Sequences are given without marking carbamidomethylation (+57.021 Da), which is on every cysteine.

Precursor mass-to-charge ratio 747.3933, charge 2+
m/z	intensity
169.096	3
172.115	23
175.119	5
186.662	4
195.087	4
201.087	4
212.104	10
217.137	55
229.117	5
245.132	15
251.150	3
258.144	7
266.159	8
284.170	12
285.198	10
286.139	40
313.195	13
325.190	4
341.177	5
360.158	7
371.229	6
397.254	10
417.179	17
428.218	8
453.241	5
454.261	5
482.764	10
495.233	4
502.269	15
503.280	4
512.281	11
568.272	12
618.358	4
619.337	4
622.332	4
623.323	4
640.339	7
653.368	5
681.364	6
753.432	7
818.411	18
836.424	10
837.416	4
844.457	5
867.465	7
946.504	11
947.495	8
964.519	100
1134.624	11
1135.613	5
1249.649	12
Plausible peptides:
  MLDGLPNLQDLHK: 0.99
Mods: none; Precursor mass error: +0.8 ppm; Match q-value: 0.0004; Neutral mass: 1492.772 Da
Ion assignments:
169.096	3	?
172.115	23	?
175.119	5	?
186.662	4	?
195.087	4	?
201.087	4	?
212.104	10	int PN
217.137	55	a(2)
229.117	5	int LD
245.132	15	b(2)
251.150	3	int LH
258.144	7	?
266.159	8	y(2)-18
284.170	12	y(2)
285.198	10	?
286.139	40	int LDG
313.195	13	?
325.190	4	?
341.177	5	?
360.158	7	b(3)
371.229	6	?
397.254	10	y(3)
417.179	17	b(4)
428.218	8	?
453.241	5	int PNLQ
454.261	5	?
482.764	10	y(8)^2
495.233	4	?
502.269	15	?
503.280	4	?
512.281	11	y(4)
568.272	12	int PNLQD
618.358	4	?
619.337	4	?
622.332	4	y(5)-18
623.323	4	?
640.339	7	y(5)
653.368	5	?
681.364	6	?
753.432	7	?
818.411	18	?
836.424	10	b(8)-18
837.416	4	b(8)-17
844.457	5	?
867.465	7	y(7)
946.504	11	y(8)-18
947.495	8	y(8)-17
964.519	100	y(8)
1134.624	11	y(10)
1135.613	5	?
1249.649	12	y(11)

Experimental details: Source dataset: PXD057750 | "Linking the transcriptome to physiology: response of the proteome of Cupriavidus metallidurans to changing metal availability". Taxonomy: Cupriavidus metallidurans CH34. Experimental condition: medium: Tris-buffered mineral salt medium with sodium gluconate. Proteins were cut into peptides with trypsin. Instrument: Orbitrap Exploris 480 (fragmentation by HCD).